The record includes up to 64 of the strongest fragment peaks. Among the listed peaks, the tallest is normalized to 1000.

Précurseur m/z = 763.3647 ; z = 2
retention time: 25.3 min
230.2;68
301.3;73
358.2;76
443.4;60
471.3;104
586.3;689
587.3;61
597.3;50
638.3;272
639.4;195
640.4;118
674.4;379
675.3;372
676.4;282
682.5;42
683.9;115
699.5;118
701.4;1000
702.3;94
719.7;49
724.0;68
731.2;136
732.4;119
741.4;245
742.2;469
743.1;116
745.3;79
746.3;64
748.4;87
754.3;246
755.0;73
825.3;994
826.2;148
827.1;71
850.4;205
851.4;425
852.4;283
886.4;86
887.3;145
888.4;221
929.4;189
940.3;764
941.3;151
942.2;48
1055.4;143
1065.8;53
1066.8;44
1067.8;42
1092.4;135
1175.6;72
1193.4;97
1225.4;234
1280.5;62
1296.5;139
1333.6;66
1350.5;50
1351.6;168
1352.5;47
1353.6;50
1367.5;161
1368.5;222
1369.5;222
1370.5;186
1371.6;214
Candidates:
  [TMT6plex]-AGIDDC[Nethylmaleimide]YTSAR - very high
Elemental formula: C61[13C]4H101N16[15N]O23S
Theoretical neutral mass: 1524.7081 Da
Mass error: +4.4 ppm
Matched intensity: 47%
Termini: one end was not made by the enzyme
Order taken from the database: none
Peaks accounted for:
701.4  b5
825.3  y6
940.3  y7
586.3  b4
754.3  prec-H2O²⁺
1225.4  y10
929.4  b6
1351.6  b10
941.3  y7 iso1
826.2  y6 iso1
1055.4  y8
1092.4  b7
471.3  b3
1193.4  b8
702.3  b5 iso1
358.2  b2
301.3  b1
1175.6  b8-H2O
1333.6  b10-H2O
1280.5  b9
587.3  b4 iso1
443.4  a3
597.3  y5
1352.5  b10 iso1

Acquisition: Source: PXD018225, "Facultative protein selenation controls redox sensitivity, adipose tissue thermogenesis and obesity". Species of origin: Mus musculus. Digestion was done with trypsin. Acquisition details: instrument LTQ Orbitrap Velos, fragmentation CID. Fragments were measured at unit resolution, so match them within 0.5 m/z.